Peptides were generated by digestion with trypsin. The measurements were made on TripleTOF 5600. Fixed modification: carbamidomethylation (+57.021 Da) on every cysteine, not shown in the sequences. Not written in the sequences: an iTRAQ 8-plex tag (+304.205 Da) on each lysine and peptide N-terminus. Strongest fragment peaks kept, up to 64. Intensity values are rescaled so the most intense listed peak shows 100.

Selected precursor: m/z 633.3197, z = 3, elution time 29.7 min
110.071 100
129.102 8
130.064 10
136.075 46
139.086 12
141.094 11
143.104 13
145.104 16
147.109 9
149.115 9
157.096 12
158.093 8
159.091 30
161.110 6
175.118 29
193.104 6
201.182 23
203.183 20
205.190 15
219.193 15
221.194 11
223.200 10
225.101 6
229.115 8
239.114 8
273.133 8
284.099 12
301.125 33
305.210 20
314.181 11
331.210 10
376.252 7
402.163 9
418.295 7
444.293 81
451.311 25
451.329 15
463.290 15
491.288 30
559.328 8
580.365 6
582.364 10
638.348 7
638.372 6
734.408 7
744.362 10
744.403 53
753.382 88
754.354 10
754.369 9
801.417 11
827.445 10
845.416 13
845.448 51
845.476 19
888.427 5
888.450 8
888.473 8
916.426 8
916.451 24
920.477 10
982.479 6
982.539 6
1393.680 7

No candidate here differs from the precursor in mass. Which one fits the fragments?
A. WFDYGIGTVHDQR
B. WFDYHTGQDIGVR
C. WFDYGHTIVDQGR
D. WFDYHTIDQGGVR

Choose B, WFDYHTGQDIGVR. Count of matched b and y ions: 5 for A, 10 for B, 5 for C and 8 for D.

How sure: very strong
Fragment annotation:
110.07,immonium H
753.38,b(3)+
444.29,y(4)+
744.40,y(7)+
845.45,y(8)+
136.08,immonium Y
491.29,b(1)+
159.09,immonium W
175.12,y(1)+
916.45,b(4)+
463.29,a(1)+
157.10,int GV
314.18,y(3)-NH3+
827.45,y(8)-H2O+
331.21,y(3)+
402.16,int TGQD
158.09,y(1)-NH3+
129.10,int GV-CO
559.33,y(5)+
239.11,int HT
638.37,b(2)+